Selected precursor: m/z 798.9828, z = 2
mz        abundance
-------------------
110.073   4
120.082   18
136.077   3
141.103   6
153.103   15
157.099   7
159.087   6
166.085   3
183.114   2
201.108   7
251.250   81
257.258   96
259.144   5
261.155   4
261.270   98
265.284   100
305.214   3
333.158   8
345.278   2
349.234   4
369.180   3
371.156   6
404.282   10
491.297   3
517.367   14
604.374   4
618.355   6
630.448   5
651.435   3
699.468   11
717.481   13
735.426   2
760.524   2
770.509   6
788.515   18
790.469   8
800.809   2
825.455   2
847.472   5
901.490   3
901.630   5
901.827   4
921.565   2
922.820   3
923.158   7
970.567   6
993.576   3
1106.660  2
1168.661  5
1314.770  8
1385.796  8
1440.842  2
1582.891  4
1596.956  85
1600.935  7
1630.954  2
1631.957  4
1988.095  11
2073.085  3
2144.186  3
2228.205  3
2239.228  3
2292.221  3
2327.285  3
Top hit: (tmtpro)-WLENVSLK(tmtpro) (fairly high)
Chemical formula: C62[13C]14H123N13[15N]4O19
Calculated mass: 1595.9532 Da
Intensity explained: 15%
Bond coverage: 4 of 7
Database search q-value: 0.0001
Measured neutral mass: 1595.951 Da
Fragment annotation:
| m/z | ion |
|---|---|
| 651.435 | y3 |
| 993.576 | y6 |
| 1106.660 | y7 |
| 491.297 | b1 |
| 604.374 | b2 |
| 847.472 | b4 |
| 790.469 | precursor-NH3++ |
| 1596.956 | precursor |
| 305.214 | cleaved tag |

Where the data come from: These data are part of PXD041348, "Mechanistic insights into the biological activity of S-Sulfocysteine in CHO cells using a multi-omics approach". The origin of the sample is Cricetulus griseus. Peptides were generated by digestion with trypsin. Instrument for these spectra: timsTOF Pro.